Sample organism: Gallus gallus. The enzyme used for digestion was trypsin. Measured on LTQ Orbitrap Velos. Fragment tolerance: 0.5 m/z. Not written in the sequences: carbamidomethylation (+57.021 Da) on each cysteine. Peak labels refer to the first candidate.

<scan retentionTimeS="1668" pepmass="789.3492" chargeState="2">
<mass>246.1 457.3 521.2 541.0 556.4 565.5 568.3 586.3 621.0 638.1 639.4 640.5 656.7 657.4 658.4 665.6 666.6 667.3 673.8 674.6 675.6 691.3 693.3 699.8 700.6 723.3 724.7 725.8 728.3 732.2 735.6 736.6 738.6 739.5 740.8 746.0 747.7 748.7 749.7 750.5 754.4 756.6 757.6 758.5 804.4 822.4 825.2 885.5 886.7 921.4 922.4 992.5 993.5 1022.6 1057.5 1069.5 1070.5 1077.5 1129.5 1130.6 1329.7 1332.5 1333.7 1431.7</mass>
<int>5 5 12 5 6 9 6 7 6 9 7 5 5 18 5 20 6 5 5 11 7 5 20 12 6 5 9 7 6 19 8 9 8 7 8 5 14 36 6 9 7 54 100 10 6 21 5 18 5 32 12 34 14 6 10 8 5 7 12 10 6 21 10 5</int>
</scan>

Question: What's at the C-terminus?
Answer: Lysine, symbol K.

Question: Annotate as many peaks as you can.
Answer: 246.1 = y2; 521.2 = y4; 565.5 = y10^2; 568.3 = b5-18; 586.3 = b5; 639.4 = b6-18; 657.4 = b6; 658.4 = b6 13C; 665.6 = y12^2; 693.3 = y6; 756.6 = b7; 804.4 = y7-18; 822.4 = y7; 885.5 = b8; 886.7 = b8 13C; 921.4 = y8; 922.4 = y8 13C; 992.5 = y9; 993.5 = y9 13C; 1057.5 = b10; 1129.5 = y10; 1130.6 = y10 13C; 1329.7 = y12; 1332.5 = b12; 1333.7 = b12 13C; 1431.7 = b13

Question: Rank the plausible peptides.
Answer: TFAEHAVEGDCDVK, 99%

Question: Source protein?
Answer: Alpha 2-HS glycoprotein (AHSG, A0A8V0YUT8), residues 101 to 114.

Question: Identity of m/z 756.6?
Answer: The peak at m/z 756.6 is assigned to b7, which represents the first 7 residues (TFAEHAV), charge 1+.